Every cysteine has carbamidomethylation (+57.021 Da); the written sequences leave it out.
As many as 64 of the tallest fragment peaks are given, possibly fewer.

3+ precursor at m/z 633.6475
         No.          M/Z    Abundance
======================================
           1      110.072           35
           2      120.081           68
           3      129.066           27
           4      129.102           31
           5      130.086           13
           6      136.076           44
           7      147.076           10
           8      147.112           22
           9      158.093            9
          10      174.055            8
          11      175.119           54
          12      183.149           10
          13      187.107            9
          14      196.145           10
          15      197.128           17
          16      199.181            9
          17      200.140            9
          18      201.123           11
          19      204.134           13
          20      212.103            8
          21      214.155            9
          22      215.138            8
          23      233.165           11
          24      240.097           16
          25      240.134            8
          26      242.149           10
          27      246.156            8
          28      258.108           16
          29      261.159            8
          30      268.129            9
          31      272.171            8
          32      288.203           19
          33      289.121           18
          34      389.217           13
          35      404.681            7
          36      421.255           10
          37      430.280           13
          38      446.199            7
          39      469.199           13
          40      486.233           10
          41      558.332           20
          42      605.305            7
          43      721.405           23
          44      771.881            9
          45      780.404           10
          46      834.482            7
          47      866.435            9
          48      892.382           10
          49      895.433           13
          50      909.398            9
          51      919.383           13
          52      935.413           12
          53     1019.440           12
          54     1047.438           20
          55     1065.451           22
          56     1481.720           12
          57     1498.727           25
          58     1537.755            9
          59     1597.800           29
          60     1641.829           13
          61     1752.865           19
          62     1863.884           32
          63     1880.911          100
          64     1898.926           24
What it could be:
* EQVATLQEQLYQAIAR + a calcium ion in place of two protons (+37.947 Da) (site open), probability 90%
Peak assignments: 175.119 y1 | 246.156 y2 | 430.280 y4 | 558.332 y5 | 721.405 y6 | 834.482 y7 | 771.881 y13++ | 1641.829 y14 | 258.108 b2 | 1065.451 b9 | 158.093 y1-NH3 | 1752.865 y15-NH3 | 240.097 b2-H2O | 919.383 b8-H2O | 1047.438 b9-H2O | 1898.926 parent | 136.076 immonium Y

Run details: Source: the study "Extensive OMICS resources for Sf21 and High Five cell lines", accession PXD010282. Species listed for the study: Spodoptera frugiperda and Trichoplusia ni. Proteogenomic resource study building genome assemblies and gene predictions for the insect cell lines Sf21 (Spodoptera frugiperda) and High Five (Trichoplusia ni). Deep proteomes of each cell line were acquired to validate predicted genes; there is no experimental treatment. The digesting enzyme was trypsin. The software merged each recognised isotope cluster into one peak at charge 1.